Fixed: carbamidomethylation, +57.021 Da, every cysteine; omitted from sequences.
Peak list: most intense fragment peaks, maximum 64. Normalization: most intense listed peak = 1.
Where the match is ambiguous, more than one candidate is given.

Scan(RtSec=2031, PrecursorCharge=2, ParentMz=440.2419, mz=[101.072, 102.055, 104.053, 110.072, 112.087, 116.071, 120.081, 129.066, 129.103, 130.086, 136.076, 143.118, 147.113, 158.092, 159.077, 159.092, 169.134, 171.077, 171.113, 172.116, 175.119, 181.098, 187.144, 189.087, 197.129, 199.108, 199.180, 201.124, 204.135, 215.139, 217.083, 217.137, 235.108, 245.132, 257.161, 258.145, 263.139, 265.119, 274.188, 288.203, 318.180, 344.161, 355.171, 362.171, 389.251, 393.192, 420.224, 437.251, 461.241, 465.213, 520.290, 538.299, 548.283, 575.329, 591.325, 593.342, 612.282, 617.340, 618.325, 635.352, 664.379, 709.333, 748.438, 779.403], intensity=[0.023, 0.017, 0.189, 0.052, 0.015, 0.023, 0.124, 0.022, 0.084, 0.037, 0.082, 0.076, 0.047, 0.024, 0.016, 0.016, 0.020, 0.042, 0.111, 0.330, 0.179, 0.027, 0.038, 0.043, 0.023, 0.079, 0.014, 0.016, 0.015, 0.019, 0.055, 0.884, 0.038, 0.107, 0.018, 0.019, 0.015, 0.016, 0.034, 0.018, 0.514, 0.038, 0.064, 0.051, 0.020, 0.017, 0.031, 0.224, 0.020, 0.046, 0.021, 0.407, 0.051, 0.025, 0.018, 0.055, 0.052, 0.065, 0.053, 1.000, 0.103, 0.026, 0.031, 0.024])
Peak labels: y5 (635.352), a2 (217.137), y5++ (318.180), y4 (538.299), y3 (437.251), M immonium (104.053), y1 (175.119), PT-CO internal (171.113), b2 (245.132), Y immonium (136.076), PT internal (199.108), y5-H2O (617.340), y5-NH3 (618.325), PTY internal (362.171), PTY-H2O internal (344.161), y2 (274.188), y3-NH3 (420.224), y6 (748.438), PT-H2O internal (181.098), y1-NH3 (158.092), y4-H2O (520.290), PTYV internal (461.241), y2-NH3 (257.161), TY internal (265.119), YV internal (263.139), R-NH3 immonium (112.087)
Candidate peptides:
#1 MLPTYVR	confident, 99%
Modifications: none
Elemental formula: C40H66N10O10S
Precursor error: +1.0 ppm
Matched intensity: 71%
Order taken from the database: none

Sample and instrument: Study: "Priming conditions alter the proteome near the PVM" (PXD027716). Derived from Mus musculus. Conditions of this sample: strain: T. gondii ME49 expressing GFP and luciferase; material: bone marrow-derived dendritic cells; treatment: Toxoplasma gondii infection; time: 2 h post-infection. enzyme=trypsin. Acquired on Q Exactive HF with HCD.